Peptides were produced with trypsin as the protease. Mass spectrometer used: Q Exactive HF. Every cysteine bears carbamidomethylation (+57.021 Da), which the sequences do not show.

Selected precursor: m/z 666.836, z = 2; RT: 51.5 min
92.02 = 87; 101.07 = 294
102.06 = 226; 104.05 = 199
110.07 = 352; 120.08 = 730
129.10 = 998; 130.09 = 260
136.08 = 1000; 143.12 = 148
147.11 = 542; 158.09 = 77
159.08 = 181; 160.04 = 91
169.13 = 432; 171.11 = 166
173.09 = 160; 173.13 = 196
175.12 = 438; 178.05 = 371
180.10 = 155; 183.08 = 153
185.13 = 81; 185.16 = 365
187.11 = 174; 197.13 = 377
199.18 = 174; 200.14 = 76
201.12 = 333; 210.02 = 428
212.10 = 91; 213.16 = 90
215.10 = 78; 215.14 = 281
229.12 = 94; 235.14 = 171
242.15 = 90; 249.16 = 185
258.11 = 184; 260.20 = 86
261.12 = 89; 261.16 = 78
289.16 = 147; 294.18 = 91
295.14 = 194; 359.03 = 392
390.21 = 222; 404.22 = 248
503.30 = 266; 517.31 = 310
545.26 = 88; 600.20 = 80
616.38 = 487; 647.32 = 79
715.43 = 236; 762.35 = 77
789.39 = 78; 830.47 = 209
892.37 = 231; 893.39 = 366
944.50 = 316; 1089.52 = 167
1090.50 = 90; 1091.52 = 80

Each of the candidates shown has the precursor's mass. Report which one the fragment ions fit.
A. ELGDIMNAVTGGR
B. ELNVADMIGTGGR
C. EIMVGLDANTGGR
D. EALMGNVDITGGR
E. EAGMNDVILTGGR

Option E, EAGMNDVILTGGR.

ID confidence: near certain, 99%
Assignments: y1 (175.12), y3 (289.16), y4 (390.21), y5 (503.30), y6 (616.38), y7 (715.43), y8 (830.47), y9 (944.50), b3 (258.11), y1-NH3 (158.09), b2-H2O (183.08), b6-H2O (600.20), a1 (102.06), a2 (173.09), immonium M (104.05)